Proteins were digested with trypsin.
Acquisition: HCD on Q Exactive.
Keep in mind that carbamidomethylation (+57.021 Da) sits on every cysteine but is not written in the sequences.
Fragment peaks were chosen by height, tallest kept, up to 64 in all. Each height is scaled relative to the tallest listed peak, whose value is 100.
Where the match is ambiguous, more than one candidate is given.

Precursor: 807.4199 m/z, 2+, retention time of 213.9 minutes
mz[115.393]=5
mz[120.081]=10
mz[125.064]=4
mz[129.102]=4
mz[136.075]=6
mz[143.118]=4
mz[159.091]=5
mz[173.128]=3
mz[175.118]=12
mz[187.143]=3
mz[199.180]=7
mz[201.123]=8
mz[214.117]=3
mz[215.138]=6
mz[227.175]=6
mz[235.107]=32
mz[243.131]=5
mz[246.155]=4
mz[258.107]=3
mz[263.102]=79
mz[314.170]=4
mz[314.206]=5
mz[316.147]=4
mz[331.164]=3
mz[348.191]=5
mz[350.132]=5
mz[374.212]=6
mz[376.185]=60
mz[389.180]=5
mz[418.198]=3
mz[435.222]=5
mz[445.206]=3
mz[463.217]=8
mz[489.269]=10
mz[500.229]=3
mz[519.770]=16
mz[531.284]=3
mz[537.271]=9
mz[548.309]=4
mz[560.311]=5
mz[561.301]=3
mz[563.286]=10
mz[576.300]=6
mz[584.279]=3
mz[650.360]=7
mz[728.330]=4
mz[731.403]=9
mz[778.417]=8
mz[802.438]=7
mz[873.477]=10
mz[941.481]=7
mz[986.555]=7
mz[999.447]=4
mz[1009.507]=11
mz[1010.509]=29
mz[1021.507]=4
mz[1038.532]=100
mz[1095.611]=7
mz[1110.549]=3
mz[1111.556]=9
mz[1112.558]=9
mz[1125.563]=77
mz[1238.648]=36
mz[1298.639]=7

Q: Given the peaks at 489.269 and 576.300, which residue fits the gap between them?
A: The residue matching the gap of 87.031 is serine (S), residue mass 87.032.

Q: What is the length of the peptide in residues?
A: The peptide has 13 residues.

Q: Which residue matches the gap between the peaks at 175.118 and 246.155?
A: They sit 71.037 apart, and that matches alanine (A) (residue mass 71.037).

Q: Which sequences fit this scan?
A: DFILSPYQLYQAR
P(correct): 99%
Other contenders: n/a

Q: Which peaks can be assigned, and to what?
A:
1038.53	y8
263.10	b2
1125.56	y9
376.19	b3
1238.65	y10
235.11	a2
519.77	y8²⁺
175.12	y1
563.29	y9²⁺
489.27	b4
120.08	immonium F
537.27	y4
778.42	y6
201.12	LS internal
650.36	y5
199.18	IL-CO internal
941.48	y7
374.21	y3
136.08	immonium Y
227.18	IL internal
576.30	b5
348.19	a3
314.21	ILS internal
389.18	PYQ internal
246.16	y2
548.31	a5
1021.51	y8-NH3
173.13	LS-CO internal

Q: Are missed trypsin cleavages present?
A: Zero missed sites.

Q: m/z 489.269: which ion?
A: It is b4 at m/z 489.269: the first 4 residues (DFIL), charge 1+.